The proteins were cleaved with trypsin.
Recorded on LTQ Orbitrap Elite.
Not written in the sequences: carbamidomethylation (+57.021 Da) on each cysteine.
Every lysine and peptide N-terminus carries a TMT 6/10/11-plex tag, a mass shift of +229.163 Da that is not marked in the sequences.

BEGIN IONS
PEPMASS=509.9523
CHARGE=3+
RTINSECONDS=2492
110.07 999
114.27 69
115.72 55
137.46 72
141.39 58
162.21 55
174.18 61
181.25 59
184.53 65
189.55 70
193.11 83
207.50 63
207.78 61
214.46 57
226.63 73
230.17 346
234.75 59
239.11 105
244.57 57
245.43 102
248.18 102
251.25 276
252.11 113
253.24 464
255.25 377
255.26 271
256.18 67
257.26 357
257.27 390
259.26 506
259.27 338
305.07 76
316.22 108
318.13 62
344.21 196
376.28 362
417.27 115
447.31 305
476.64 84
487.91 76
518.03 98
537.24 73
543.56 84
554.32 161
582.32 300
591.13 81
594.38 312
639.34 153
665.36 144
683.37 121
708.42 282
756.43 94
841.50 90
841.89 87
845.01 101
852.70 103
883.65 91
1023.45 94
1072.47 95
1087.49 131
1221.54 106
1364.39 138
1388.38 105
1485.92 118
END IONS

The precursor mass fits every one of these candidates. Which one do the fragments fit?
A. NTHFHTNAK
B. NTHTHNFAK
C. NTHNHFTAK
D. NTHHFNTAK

Answer: B

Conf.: almost certain, 99%
Fragment matches:
* 110.07 = immonium H
* 230.17 = intact tag
* 316.22 = a1
* 344.21 = b1
* 376.28 = y1
* 417.27 = a2
* 447.31 = y2
* 554.32 = a3
* 582.32 = b3
* 594.38 = y3
* 665.36 = b4-H2O
* 683.37 = b4
* 708.42 = y4